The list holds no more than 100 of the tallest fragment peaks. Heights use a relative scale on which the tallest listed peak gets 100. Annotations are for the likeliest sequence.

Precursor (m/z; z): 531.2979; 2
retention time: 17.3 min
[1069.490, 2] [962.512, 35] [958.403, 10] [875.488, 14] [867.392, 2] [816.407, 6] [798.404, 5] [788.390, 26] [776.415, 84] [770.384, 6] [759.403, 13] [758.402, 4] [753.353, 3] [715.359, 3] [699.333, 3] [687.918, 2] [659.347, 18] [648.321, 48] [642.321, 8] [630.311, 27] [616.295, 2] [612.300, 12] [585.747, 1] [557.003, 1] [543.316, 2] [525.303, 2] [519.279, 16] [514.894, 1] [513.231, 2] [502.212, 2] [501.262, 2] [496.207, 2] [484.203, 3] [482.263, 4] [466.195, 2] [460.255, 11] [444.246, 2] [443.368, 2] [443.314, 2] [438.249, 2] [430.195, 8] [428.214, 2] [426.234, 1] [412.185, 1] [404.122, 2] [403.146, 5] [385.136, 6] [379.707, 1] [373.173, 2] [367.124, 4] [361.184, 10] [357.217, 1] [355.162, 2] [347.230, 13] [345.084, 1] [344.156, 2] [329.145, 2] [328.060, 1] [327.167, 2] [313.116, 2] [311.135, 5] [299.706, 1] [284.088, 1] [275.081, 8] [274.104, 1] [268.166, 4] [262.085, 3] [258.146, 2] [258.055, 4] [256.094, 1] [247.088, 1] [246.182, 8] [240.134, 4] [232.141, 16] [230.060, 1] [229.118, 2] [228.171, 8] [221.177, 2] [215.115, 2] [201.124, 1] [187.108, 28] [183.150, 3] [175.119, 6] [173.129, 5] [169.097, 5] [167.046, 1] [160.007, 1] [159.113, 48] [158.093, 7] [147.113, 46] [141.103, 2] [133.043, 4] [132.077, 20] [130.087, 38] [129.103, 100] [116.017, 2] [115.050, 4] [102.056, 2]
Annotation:
102.056  imm(E)
129.103  y1-H2O
130.087  y1-NH3
147.113  y1
159.113  a2
169.097  b2-H2O
173.129  int TV-CO
187.108  b2
201.124  int TV
228.171  y2-H2O
240.134  int KE-H2O
246.182  y2
256.094  int GDT-H2O
258.146  int KE
268.166  b3-H2O
274.104  int GDT
347.230  y3
357.217  int VKE
373.173  int GDTV
379.707  y7-H2O^2
403.146  int EGDT
430.195  int KEGD
438.249  y8^2
444.246  y4-H2O
501.262  y5-H2O
519.279  y5
525.303  b5-H2O
543.316  b5
630.311  y6-H2O
648.321  y6
715.359  b7
758.402  y7-H2O
776.415  y7
798.404  b8-H2O
816.407  b8
875.488  y8
962.512  y9
Top hit: VSVKEGDTVK [99%]
Molecular formula: C45H80N12O17
Calculated monoisotopic mass: 1060.5764 Da
Precursor error: +4.5 ppm
Share of listed intensity explained: 68%
Bonds covered: 8 of 9
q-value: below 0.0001
Protein match: Efflux RND transporter periplasmic adaptor subunit (FUT82_12195, A0A0B7GRZ7)
Residues: 85-94
Observed mass: 1060.581 Da
Order taken from the database: G6-D7
Likely interfering peptide: NC(+57.02)EQAVEGR/2 at m/z 531.74, with y1 175.119, y2 232.141, b2 275.081, y3 361.184, b3 404.122, y4 460.255, y6 659.347, y7 788.390

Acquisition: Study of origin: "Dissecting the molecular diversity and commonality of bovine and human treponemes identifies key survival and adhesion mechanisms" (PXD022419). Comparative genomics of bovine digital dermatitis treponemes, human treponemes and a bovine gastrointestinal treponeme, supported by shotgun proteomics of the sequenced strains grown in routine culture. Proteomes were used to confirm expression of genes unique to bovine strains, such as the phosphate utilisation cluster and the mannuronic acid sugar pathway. The sample: material: cell pellet. Digestion: trypsin. Tandem mass spectra were obtained on Q Exactive.